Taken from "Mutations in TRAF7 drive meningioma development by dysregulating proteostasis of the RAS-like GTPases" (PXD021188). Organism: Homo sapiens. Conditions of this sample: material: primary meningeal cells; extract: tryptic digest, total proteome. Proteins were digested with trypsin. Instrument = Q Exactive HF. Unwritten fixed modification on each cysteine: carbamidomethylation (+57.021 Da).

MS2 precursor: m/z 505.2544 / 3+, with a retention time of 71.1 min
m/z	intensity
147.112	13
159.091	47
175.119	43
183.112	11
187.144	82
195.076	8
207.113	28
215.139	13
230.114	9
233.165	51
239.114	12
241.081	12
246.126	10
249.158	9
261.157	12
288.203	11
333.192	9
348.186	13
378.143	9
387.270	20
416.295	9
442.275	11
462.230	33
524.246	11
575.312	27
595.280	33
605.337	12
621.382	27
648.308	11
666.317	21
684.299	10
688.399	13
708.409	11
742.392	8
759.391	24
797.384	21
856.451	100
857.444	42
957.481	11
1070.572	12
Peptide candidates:
#1 HTLDGAACLLNSNK - very high
Modifications: only the fixed ones; Molecular formula: C62H104N20O22S; Monoisotopic mass: 1512.7355 Da; Mass error: +3.9 ppm; Matched intensity: 23%; Bonds covered: 10 of 13; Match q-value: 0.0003; From protein: MOB-like protein phocein (MOB4, Q9Y3A3); Protein positions: 127-140; Organism: Homo sapiens; Observed mass: 1512.741 Da
Fragment matches:
147.112	13	y1
159.091	47	n/a
175.119	43	n/a
183.112	11	n/a
187.144	82	n/a
195.076	8	n/a
207.113	28	n/a
215.139	13	n/a
230.114	9	n/a
233.165	51	n/a
239.114	12	b2
241.081	12	n/a
246.126	10	n/a
249.158	9	n/a
261.157	12	y2
288.203	11	n/a
333.192	9	n/a
348.186	13	y3
378.143	9	n/a
387.270	20	n/a
416.295	9	n/a
442.275	11	n/a
462.230	33	y4
524.246	11	b5
575.312	27	y5
595.280	33	b6
605.337	12	n/a
621.382	27	n/a
648.308	11	b7-H2O
666.317	21	b7
684.299	10	n/a
688.399	13	y6
708.409	11	n/a
742.392	8	n/a
759.391	24	n/a
797.384	21	n/a
856.451	100	n/a
857.444	42	n/a
957.481	11	n/a
1070.572	12	n/a